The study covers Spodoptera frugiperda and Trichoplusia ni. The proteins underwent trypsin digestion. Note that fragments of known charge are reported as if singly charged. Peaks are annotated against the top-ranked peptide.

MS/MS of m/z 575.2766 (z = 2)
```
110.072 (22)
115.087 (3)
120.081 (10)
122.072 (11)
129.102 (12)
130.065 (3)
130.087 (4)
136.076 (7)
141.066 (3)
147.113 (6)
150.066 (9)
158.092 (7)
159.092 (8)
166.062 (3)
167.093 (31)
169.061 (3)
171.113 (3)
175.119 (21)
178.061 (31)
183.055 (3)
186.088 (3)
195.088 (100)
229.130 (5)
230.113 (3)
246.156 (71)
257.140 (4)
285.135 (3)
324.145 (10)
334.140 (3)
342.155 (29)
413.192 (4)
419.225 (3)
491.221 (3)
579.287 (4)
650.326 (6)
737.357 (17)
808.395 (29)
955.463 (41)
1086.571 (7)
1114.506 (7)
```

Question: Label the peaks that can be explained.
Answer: [(175.12, "y1"), (246.16, "y2"), (579.29, "y5"), (650.33, "y6"), (737.36, "y7"), (808.40, "y8"), (955.46, "y9"), (195.09, "b2"), (342.16, "b3"), (413.19, "b4"), (158.09, "y1-NH3"), (229.13, "y2-NH3"), (491.22, "y4-NH3"), (324.15, "b3-H2O"), (167.09, "a2"), (230.11, "int(ASA)"), (257.14, "int(HF-CO)"), (285.14, "int(HF)"), (334.14, "int(AFD)"), (110.07, "H immonium"), (120.08, "F immonium")]

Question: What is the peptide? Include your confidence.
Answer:
1. GHFASAAFDAR (confidence 99%)